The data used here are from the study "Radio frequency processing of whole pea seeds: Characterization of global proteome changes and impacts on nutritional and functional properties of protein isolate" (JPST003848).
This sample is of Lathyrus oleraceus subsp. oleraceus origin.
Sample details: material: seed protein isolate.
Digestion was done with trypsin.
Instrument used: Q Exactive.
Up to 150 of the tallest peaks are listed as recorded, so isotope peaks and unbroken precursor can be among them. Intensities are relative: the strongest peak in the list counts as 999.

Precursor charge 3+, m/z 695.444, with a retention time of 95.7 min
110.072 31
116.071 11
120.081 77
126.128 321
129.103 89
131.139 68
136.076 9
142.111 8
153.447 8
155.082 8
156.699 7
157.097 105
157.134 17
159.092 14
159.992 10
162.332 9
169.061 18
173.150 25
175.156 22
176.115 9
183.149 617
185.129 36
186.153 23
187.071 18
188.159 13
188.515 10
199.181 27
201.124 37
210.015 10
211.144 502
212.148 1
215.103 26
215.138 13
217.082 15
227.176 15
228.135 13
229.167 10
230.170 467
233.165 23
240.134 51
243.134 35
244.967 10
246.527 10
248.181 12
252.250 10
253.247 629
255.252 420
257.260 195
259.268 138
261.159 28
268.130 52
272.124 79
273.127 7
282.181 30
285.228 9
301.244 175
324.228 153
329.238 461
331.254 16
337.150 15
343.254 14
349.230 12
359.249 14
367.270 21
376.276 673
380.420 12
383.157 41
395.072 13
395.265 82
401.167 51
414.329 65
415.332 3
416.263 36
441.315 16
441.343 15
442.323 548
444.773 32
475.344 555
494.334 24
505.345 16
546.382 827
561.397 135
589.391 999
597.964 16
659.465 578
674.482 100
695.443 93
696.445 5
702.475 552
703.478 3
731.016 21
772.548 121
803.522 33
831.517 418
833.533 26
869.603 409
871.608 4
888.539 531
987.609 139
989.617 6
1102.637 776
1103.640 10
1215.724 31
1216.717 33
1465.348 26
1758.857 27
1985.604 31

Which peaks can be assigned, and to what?
imm(F) (120.081); tag reporter (126.128); internal GV-CO (129.103); tag reporter (131.139); internal GV (157.097); internal IA-CO (157.134); internal EG-H2O (169.061); internal IP-CO (183.149); internal IA (185.129); internal EG (187.071); internal II-CO (199.181); internal IP (211.144); internal IP 13C (212.148); internal VD (215.103); internal IE-CO (215.138); internal II (227.176); tag ion (230.170); internal IF-CO (233.165); internal IE (243.134); internal IF (261.159); internal GVD (272.124); internal GVD 13C (273.127); a1 (301.244); internal IPI (324.228); b1 (329.238); y1-NH3 (359.249); y1 (376.276); internal PIIA (395.265); internal EGVD (401.167); a2 (414.329); a2 13C (415.332); b2 (442.323); y2 (475.344); internal PIIAV (494.334); y3 (546.382); a3 (561.397); b3 (589.391); y4 (659.465); a4 (674.482); p^3+ (695.443); b4 (702.475); b4 13C (703.478); y5 (772.548); a5 (803.522); b5 (831.517); y6 (869.603); b6 (888.539); b7 (987.609); b8 (1102.637); b8 13C (1103.640); b9 (1215.724); b9 13C (1216.717)

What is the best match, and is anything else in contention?
[+229.1629]-VIFIEGVDIPIIAVK[+229.1629] (99%)

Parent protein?
arginine--tRNA ligase (KIW84_030766, A0A9D5AWN3, Pisum sativum), residues 305 to 319.

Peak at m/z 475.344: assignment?
The peak at m/z 475.344 belongs to y2, i.e. the last 2 residues (VK), charge 1+.

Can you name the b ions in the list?
b1, b2, b3, b4, b5, b6, b7, b8 and b9.